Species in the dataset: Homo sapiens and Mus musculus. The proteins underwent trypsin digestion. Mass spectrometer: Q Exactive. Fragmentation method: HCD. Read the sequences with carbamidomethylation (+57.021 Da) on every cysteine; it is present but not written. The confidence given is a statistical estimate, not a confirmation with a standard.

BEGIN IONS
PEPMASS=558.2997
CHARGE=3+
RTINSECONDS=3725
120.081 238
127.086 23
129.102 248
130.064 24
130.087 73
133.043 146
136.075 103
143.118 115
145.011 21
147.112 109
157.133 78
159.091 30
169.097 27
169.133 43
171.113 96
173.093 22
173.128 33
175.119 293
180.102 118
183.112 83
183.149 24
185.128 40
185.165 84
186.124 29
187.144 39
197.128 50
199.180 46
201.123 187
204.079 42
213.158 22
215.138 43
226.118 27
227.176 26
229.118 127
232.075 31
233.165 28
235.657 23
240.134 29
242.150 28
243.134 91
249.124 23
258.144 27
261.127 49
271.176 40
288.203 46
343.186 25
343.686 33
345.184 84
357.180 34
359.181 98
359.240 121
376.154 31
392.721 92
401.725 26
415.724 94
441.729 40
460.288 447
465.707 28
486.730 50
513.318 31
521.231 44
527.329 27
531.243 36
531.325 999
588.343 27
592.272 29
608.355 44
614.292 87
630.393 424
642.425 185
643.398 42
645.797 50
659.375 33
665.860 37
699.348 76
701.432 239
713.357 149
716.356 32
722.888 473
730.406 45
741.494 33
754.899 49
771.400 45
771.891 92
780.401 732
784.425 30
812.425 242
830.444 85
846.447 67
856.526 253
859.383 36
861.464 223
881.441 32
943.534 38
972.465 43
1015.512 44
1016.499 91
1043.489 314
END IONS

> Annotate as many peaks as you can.
immonium C(cam) 133.043, int AV-CO 143.118, int AL-CO 157.133, int AV 171.113, int AT 173.093, y1 175.119, int AL 185.128, a2 201.123, int CA-CO 204.079, b2 229.118, int CA 232.075, int AVA 242.150, y2-NH3 271.176, y2 288.203, b6²⁺ 357.180, y3 359.240, y4 460.288, b8²⁺ 486.730, y5-H2O 513.318, y5 531.325, y11²⁺ 608.355, b5 614.292, y6 630.393, y12²⁺ 665.860, y7 701.432, b6 713.357, y13²⁺ 722.888, y14-H2O²⁺ 771.400, y14-NH3²⁺ 771.891, y14²⁺ 780.401, b7 812.425, y8 861.464, b8 972.465, b9 1043.489

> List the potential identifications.
IDNDRVVCAVATALR
Probability: 0.99

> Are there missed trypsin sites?
The sequence shows 1: after R5.

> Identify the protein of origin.
Catenin delta-2 (CTNND2, Q9UQB3, Homo sapiens), residues 903 to 917 (shared; other genes: 1).

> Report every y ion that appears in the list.
y1, y2, y3, y4, y5, y6, y7, y8, y11, y12, y13 and y14.

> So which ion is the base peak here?
m/z 531.325 is y5: the last 5 residues (ATALR), charge 1+.